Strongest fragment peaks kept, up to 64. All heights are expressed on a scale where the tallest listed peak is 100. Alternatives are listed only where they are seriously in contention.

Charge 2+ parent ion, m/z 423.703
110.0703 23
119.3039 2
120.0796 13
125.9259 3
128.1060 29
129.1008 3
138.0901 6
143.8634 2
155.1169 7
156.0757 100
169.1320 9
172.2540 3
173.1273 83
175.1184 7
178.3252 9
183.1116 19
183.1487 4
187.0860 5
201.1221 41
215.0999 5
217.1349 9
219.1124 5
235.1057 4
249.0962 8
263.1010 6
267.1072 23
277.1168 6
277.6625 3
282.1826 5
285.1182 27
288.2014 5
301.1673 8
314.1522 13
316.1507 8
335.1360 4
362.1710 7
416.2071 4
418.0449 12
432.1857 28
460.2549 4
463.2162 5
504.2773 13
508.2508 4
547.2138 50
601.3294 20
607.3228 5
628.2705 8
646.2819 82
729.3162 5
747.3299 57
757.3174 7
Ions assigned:
156.0757 → y1 +H
285.1182 → y2 +E
432.1857 → y3 +F
547.2138 → y4 +D
646.2819 → y5 +V
747.3299 → y6 +T
201.1221 → b2 +VT
267.1072 → y2-H2O
628.2705 → y5-H2O
729.3162 → y6-H2O
183.1116 → b2-H2O
282.1826 → b3-H2O
173.1273 → a2
215.0999 → int(VD)
235.1057 → int(DF-CO)
263.1010 → int(DF)
277.1168 → int(FE)
316.1507 → int(TVD)
362.1710 → int(VDF)
463.2162 → int(TVDF)
110.0703 → imm. H
120.0796 → imm. F
Leading candidate: VTVDFEH (near certain)
Modifications: none | Chemical formula: C38H55N9O13 | Bond coverage: 6 of 6 | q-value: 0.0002 | Peptide ends: one end was not made by the enzyme

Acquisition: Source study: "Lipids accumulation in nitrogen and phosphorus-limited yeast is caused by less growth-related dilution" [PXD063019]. Species in the dataset: Yarrowia lipolytica and Rhodotorula toruloides. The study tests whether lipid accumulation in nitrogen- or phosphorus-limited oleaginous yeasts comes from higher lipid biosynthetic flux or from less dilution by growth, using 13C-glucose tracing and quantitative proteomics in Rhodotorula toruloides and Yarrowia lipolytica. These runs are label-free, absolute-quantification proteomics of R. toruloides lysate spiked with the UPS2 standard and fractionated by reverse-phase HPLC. Conditions of this sample: strain: IFO0880; material: cells; method: label-free data-dependent acquisition, Orbitrap Fusion Lumos. The digesting enzyme was trypsin. These are HCD spectra.